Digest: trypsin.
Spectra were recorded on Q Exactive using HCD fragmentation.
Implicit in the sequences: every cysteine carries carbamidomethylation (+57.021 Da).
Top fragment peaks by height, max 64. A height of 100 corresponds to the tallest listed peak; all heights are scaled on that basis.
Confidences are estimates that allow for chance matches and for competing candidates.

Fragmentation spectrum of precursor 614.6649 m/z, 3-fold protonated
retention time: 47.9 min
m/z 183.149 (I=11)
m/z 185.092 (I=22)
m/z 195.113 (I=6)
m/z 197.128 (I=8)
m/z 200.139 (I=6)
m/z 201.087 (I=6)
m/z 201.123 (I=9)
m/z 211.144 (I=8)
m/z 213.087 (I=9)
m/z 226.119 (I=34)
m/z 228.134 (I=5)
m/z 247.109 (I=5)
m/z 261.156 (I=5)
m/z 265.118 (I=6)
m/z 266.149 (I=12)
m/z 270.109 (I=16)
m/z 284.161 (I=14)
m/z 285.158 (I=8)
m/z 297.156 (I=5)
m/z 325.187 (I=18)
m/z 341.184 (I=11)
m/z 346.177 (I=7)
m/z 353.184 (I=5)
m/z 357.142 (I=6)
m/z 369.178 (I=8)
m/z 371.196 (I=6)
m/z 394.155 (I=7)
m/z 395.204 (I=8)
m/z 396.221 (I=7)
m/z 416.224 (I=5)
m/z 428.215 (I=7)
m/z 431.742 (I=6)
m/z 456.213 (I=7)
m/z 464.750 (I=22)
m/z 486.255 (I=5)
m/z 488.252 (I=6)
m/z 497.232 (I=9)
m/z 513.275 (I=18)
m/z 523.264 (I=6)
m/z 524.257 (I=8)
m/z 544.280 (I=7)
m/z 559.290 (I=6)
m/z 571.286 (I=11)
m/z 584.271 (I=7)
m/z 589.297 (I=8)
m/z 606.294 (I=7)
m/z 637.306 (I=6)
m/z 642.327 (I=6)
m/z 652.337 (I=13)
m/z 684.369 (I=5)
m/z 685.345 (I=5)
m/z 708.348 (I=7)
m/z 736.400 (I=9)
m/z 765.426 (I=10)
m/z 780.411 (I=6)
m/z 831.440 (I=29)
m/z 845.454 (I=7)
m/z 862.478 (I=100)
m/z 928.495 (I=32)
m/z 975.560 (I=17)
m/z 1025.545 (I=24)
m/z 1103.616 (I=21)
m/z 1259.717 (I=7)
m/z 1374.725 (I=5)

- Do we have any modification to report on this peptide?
  None.

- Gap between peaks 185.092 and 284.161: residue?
  It works out to 99.069, which fits valine (V) (residue mass 99.068).

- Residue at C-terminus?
  It is arginine (R).

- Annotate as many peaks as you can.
  - 395.204: y3 +YGR
- 652.337: y5 +KE
- 765.426: y6 +L
- 862.478: y7 +P
- 431.742: y7²⁺
- 975.560: y8 +I
- 1103.616: y9 +Q
- 1259.717: y11 +GV
- 1374.725: y12 +D
- 736.400: y13²⁺ +P
- 185.092: b2 +SP
- 284.161: b3 +V
- 371.196: b4 +S
- 845.454: y7-NH3
- 266.149: b3-H2O
- 353.184: b4-H2O
- 270.109: int(PDG)
- 285.158: int(GVQ)
- 357.142: int(SPDG)
- 369.178: int(PDGV)
- 497.232: int(PDGVQ)

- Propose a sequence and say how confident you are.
  SPVSPDGVQIPLKEYGR (almost certain, 99%)

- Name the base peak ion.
  Peak m/z 862.478 -> y7: the last 7 residues (PLKEYGR), charge 1+.

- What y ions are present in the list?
  y3, y5, y6, y7, y8, y9, y11, y12 and y13.